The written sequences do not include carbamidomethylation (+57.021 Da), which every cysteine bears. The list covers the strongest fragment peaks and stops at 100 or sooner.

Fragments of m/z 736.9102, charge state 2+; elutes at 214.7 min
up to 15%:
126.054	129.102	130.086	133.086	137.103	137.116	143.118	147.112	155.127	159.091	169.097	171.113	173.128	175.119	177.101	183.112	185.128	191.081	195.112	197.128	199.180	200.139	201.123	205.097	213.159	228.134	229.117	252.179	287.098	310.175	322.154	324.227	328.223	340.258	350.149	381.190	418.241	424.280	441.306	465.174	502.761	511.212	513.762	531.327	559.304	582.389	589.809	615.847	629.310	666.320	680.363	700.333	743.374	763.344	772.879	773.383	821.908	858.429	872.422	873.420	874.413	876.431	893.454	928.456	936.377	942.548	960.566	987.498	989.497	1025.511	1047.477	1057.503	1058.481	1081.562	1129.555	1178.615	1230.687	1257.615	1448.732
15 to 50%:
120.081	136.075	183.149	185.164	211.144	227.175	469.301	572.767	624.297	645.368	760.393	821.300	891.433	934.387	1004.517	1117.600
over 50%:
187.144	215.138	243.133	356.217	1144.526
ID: LELLLMDNLRDK
Assignment confidence: confident
Modifications: none
Formula: C64H113N17O20S
Precursor error: -0.7 ppm
Bond coverage: 10 of 11
From protein: Integrin alpha-3 (ITGA3, P26006)
Location: 553-564
Measured neutral mass: 1471.806 Da
Matched peaks: y1 at 147.112 | y3 at 418.241 | y4 at 531.327 | y5 at 645.368 | y6 at 760.393 | y7 at 891.433 | y8 at 1004.517 | y8 2+ at 502.761 | y9 at 1117.600 | y9 2+ at 559.304 | y10 at 1230.687 | y10 2+ at 615.847 | y11 2+ at 680.363 | b2 at 243.133 | b3 at 356.217 | b4 at 469.301 | b5 at 582.389 | y1-H2O at 129.102 | y1-NH3 at 130.086 | y7-H2O at 873.420 | y7-NH3 at 874.413 | y8-NH3 at 987.498 | a2 at 215.138 | a3 at 328.223 | a4 at 441.306 | internal-LL-CO at 199.180 | internal-NL-CO at 200.139 | internal-LL at 227.175 | internal-NL at 228.134 | internal-LLL at 340.258

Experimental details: The sample was prepared from Homo sapiens. The sample: material: cells. The protease here was trypsin. Fragmentation was done with HCD.